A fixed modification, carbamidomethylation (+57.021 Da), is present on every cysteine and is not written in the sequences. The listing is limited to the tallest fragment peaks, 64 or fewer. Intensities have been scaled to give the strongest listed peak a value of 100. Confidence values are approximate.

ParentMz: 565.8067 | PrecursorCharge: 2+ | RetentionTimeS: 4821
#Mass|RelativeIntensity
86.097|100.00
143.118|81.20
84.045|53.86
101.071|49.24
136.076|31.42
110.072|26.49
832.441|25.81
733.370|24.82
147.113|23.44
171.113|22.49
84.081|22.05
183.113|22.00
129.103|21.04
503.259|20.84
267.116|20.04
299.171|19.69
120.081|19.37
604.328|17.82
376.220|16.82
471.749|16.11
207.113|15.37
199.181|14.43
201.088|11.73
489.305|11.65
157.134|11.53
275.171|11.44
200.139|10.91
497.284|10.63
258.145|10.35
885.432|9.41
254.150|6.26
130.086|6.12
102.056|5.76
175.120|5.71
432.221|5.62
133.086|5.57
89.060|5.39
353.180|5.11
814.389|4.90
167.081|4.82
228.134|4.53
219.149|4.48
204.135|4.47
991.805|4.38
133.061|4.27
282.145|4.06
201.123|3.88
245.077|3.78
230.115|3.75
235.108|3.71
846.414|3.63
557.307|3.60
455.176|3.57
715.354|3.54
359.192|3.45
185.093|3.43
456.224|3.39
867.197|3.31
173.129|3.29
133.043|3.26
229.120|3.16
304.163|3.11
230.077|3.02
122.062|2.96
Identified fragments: 84.05 is immonium E-H2O | 84.08 is immonium K-NH3 | 86.10 is immonium L/I | 101.07 is immonium Q | 102.06 is immonium E | 129.10 is y1-H2O | 130.09 is y1-NH3 | 143.12 is a2 | 147.11 is y1 | 171.11 is b2 | 200.14 is int. QV-CO | 201.12 is int. VE-CO | 228.13 is int. QV | 229.12 is int. VE | 230.12 is int. TQ | 245.08 is int. ED | 258.15 is y2-NH3 | 275.17 is y2 | 282.15 is b3-NH3 | 299.17 is b3 | 359.19 is y3-NH3 | 376.22 is y3 | 471.75 is y8-H2O++ | 489.31 is y4 | 604.33 is y5 | 715.35 is y6-H2O | 733.37 is y6 | 832.44 is y7
Top hit: GLQVEDLTQK, probability 99%
Modifications: none
Backbone bonds with an ion: 8 of 9
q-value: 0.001
Termini: one end was not made by the enzyme

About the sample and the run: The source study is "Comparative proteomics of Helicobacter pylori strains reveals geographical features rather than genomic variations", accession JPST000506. Sample details: organism: Helicobacter pylori. Digest: trypsin.